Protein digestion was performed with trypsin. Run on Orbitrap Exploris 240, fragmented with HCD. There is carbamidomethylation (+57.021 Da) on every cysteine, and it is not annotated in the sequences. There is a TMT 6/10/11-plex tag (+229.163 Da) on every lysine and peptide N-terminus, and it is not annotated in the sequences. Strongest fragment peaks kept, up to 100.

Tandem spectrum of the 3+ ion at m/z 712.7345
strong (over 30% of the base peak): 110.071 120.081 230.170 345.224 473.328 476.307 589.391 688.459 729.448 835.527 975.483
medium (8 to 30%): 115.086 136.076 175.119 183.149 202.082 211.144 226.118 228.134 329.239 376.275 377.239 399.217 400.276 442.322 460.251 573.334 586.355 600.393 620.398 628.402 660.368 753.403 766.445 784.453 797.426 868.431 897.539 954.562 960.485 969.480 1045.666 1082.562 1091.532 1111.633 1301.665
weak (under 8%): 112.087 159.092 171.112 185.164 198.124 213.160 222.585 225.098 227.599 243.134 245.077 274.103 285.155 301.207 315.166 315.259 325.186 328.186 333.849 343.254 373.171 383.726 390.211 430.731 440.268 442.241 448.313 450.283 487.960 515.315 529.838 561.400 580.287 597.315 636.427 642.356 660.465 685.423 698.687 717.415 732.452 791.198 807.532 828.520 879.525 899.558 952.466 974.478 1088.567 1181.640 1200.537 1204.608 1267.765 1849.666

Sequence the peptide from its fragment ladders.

Precursor record: m/z 712.7345 | charge 3+ | neutral mass 2135.182 Da.

y ions read from the C-terminal end; the starting point is water plus a proton (19.018):
y1 175.119: +156.101 = R
y3 345.224: +170.105 = tentatively A + V, or G + L/I, order unknown
y4 460.251: +115.027 = maybe D
y5 573.334: +113.083 = L/I
y6 660.368: +87.034 = S
y7 797.426: +137.058 = H
y8 960.485: +163.059 = Y
y9 1091.532: +131.047 = M
y10 1204.608: +113.076 = L/I
y11 1301.665: +97.057 = P
Subtracting the last y ion from MH+: 834.52 = a gap of unknown composition

Beginning at a proton (1.007), read the b ions from the N-terminus:
b1 377.239: +376.232 = F with the terminal +229.16
b2 476.307: +99.068 = V
b3 589.391: +113.084 = L/I
b4 688.459: +99.068 = V
b5 835.527: +147.068 = F
b7 1045.666: +210.139 = tentatively L/I + P, order unknown

Partial sequence: FVLVFPLMYHSL<115.027><170.105>R. Read L as L or I.

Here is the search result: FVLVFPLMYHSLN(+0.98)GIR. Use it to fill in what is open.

Gap 115.027 -> N(+0.98) (115.027)
Gap 170.105 -> GI (170.106)
Total: 2135.180 Da calculated, 2135.182 Da from the precursor.

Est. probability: 0.99
Peak assignments:
175.119: y1 +R
345.224: y3 +GI
460.251: y4 +N(+0.98)
573.334: y5 +L
660.368: y6 +S
797.426: y7 +H
399.217: y7 2+
960.485: y8 +Y
1091.532: y9 +M
1204.608: y10 +L
1301.665: y11 +P
377.239: b1 +F
476.307: b2 +V
589.391: b3 +L
688.459: b4 +V
835.527: b5 +F
1045.666: b7 +PL
442.241: y4-H2O
642.356: y6-H2O
390.211: y7-H2O 2+
448.313: a2
561.400: a3
660.465: a4
807.532: a5
171.112: GI internal
183.149: PL-CO internal
185.164: VL-CO internal
211.144: PL internal
213.160: VL internal
225.098: HS internal
373.171: SLN(+0.98)G internal
110.071: imm(H)
112.087: imm(R-NH3)
120.081: imm(F)
136.076: imm(Y)
230.170: whole tag